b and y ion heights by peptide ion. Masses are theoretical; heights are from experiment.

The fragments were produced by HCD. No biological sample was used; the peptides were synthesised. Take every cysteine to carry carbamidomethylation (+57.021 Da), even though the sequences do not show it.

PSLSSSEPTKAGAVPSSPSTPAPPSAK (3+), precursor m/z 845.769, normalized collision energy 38
<peaks>
pk 147.113 3 = y1,
pk 185.092 28 = b2,
pk 218.150 3 = y2,
pk 250.147 1 = y5(2+),
pk 298.176 6 = b3,
pk 305.182 3 = y3,
pk 334.192 2 = y7(2+),
pk 384.716 1 = y8(2+),
pk 385.208 6 = b4,
pk 402.235 15 = y4,
pk 472.240 2 = b5,
pk 476.759 1 = y10(2+),
pk 499.287 100 = y5,
pk 520.275 1 = y11(2+),
pk 543.277 1 = b11(2+),
pk 559.272 1 = b6,
pk 570.325 4 = y6,
pk 571.788 1 = b12(2+),
pk 612.317 2 = y13(2+),
pk 667.377 27 = y7,
pk 688.315 7 = b7,
pk 697.370 1 = y15(2+),
pk 768.425 5 = y8,
pk 785.368 1 = b8,
pk 855.457 3 = y9,
pk 886.415 1 = b9,
pk 952.510 12 = y10,
pk 1014.510 1 = b10,
pk 1039.542 4 = y11,
pk 1067.537 1 = b23(2+),
pk 1085.547 1 = b11,
pk 1126.574 4 = y12,
pk 1142.569 1 = b12,
pk 1213.606 4 = b13,
pk 1223.627 13 = y13,
pk 1312.674 3 = b14,
pk 1322.695 1 = y14,
pk 1393.732 1 = y15,
pk 1450.754 1 = y16
</peaks>

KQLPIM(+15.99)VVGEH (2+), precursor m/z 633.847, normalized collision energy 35
<peaks>
pk 156.077 100 = y1,
pk 257.161 15 = b2,
pk 342.141 41 = y3,
pk 364.212 2 = b6(2+),
pk 370.245 49 = b3,
pk 441.209 32 = y4,
pk 449.229 15 = y8(2+),
pk 467.298 1 = b4,
pk 505.771 5 = y9(2+),
pk 540.278 15 = y5,
pk 556.313 18 = b10(2+),
pk 580.382 3 = b5,
pk 687.313 12 = y6,
pk 727.417 3 = b6,
pk 800.397 5 = y7,
pk 826.486 5 = b7,
pk 897.450 48 = y8,
pk 925.554 3 = b8,
pk 982.575 2 = b9,
pk 1010.534 17 = y9,
pk 1111.618 4 = b10,
pk 1138.593 2 = y10
</peaks>

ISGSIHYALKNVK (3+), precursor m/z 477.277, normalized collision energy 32
<peaks>
pk 147.113 14 = y1,
pk 201.123 10 = b2,
pk 246.181 8 = y2,
pk 345.177 1 = b4,
pk 360.224 10 = y3,
pk 418.255 1 = y7(2+),
pk 486.785 33 = y8(2+),
pk 488.319 7 = y4,
pk 543.327 4 = y9(2+),
pk 586.843 6 = y10(2+),
pk 595.320 2 = b6,
pk 601.403 6 = y5,
pk 615.354 32 = y11(2+),
pk 658.870 100 = y12(2+),
pk 672.440 21 = y6,
pk 829.420 10 = b8,
pk 835.504 31 = y7,
pk 972.562 17 = y8,
pk 1085.647 1 = y9
</peaks>

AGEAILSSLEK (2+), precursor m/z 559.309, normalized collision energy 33
<peaks>
pk 129.066 27 = b2,
pk 147.113 49 = y1,
pk 258.108 40 = b3,
pk 329.146 33 = b4,
pk 338.697 6 = y6(2+),
pk 395.239 6 = y7(2+),
pk 442.230 9 = b5,
pk 476.271 10 = y4,
pk 495.279 13 = y9(2+),
pk 563.304 50 = y5,
pk 676.388 100 = y6,
pk 789.472 46 = y7,
pk 860.509 37 = y8,
pk 989.551 9 = y9,
pk 1046.573 9 = y10
</peaks>

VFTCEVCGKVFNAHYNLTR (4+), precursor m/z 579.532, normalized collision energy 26
<peaks>
pk 175.119 2 = y1,
pk 247.144 15 = b2,
pk 348.192 2 = b3,
pk 402.212 1 = y6(2+),
pk 437.730 1 = y7(2+),
pk 503.294 2 = y4,
pk 527.265 2 = y13(3+),
pk 560.288 4 = y14(3+),
pk 568.286 3 = y9(2+),
pk 603.302 5 = y15(3+),
pk 617.820 2 = y10(2+),
pk 656.645 27 = y16(3+),
pk 666.357 6 = y5,
pk 690.328 100 = y17(3+),
pk 710.378 6 = y12(2+),
pk 739.351 31 = y18(3+),
pk 790.394 8 = y13(2+),
pk 839.928 6 = y14(2+),
pk 904.449 9 = y15(2+),
pk 984.464 3 = y16(2+),
pk 988.496 1 = y8
</peaks>

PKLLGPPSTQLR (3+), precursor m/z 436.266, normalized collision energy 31
<peaks>
pk 175.119 7 = y1,
pk 226.155 10 = b2,
pk 288.203 3 = y2,
pk 303.702 4 = b6(2+),
pk 339.239 5 = b3,
pk 351.201 5 = y6(2+),
pk 399.727 8 = y7(2+),
pk 416.262 7 = y3,
pk 452.323 1 = b4,
pk 509.345 19 = b5,
pk 517.309 17 = y4,
pk 604.341 35 = y5,
pk 606.397 6 = b6,
pk 701.394 100 = y6,
pk 798.447 1 = y7,
pk 855.468 3 = y8
</peaks>

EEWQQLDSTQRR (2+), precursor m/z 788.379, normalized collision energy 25
<peaks>
pk 175.119 23 = y1,
pk 259.092 3 = b2,
pk 331.220 2 = y2,
pk 445.172 4 = b3,
pk 502.268 3 = y8(2+),
pk 566.297 3 = y9(2+),
pk 573.230 6 = b4,
pk 647.358 100 = y5,
pk 659.337 62 = y10(2+),
pk 701.289 10 = b5,
pk 723.858 36 = y11(2+),
pk 762.385 6 = y6,
pk 814.373 7 = b6,
pk 875.469 1 = y7,
pk 929.400 32 = b7,
pk 1401.639 10 = b11
</peaks>

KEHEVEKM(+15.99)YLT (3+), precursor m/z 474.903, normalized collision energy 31
<peaks>
pk 120.066 100 = y1,
pk 198.106 3 = b3(2+),
pk 233.150 5 = y2,
pk 258.145 9 = b2,
pk 262.627 12 = b4(2+),
pk 312.161 9 = b5(2+),
pk 376.682 3 = b6(2+),
pk 395.204 33 = b3,
pk 396.213 6 = y3,
pk 440.730 10 = b7(2+),
pk 514.247 16 = b8(2+),
pk 514.752 9 = y8(2+),
pk 524.246 29 = b4,
pk 595.779 28 = b9(2+),
pk 623.315 22 = b5,
pk 752.357 21 = b6,
pk 800.386 4 = y6,
pk 880.452 28 = b7
</peaks>